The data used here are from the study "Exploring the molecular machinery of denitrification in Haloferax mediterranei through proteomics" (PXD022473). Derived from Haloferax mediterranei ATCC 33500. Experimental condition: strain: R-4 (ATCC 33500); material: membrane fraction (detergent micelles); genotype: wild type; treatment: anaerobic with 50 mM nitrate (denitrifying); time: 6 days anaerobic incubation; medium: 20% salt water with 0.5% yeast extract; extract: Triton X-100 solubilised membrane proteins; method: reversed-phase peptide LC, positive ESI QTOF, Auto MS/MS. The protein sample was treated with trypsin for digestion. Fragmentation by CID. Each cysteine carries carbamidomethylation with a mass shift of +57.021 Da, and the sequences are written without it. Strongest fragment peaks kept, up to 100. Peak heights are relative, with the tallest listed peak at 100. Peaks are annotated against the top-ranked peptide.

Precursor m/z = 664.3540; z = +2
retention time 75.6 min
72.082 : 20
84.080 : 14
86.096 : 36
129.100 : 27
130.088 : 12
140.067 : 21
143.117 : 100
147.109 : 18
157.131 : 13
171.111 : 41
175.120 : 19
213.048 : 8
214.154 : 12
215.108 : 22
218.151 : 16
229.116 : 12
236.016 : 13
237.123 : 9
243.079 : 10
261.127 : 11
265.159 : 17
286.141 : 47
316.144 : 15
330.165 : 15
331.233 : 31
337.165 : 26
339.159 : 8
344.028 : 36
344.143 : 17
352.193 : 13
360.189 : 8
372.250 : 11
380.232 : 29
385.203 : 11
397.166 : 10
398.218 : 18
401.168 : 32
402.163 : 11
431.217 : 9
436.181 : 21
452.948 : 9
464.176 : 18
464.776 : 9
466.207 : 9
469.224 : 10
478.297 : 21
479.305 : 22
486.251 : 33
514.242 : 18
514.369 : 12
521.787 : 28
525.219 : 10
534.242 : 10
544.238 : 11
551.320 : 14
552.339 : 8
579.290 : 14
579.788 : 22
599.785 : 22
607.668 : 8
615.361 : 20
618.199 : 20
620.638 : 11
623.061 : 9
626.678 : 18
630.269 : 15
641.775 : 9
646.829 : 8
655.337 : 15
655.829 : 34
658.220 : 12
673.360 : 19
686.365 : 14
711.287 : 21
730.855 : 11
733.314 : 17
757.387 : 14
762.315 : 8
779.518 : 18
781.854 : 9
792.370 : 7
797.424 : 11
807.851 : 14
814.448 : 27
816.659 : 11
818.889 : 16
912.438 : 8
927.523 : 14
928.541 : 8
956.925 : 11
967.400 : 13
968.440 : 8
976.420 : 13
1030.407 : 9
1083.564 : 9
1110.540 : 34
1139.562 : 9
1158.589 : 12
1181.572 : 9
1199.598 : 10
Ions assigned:
a2: 143.117
b3: 286.141
b2: 171.111
immonium L/I: 86.096
p-NH3++: 655.829
b10: 1110.540
a5: 486.251
b4: 401.168
y3: 331.233
y9++: 521.787
y1-H2O: 129.100
y7: 814.448
y4: 478.297
y5: 615.361
y1: 147.109
b5: 514.242
int IDD: 344.143
y2: 218.151
p-H2O++: 655.337
immonium K-NH3: 84.080
y10++: 579.290
y8: 927.523
y1-NH3: 130.088
y7-NH3: 797.424
b11: 1181.572
y10-H2O: 1139.562
Matches:
- GIDDLAQHFLAK	99%
Theoretical neutral mass: 1326.6932 Da; Error: +0.2 ppm; Share of listed intensity explained: 40%; Stretches of unproven order: G1-I2, A6-Q7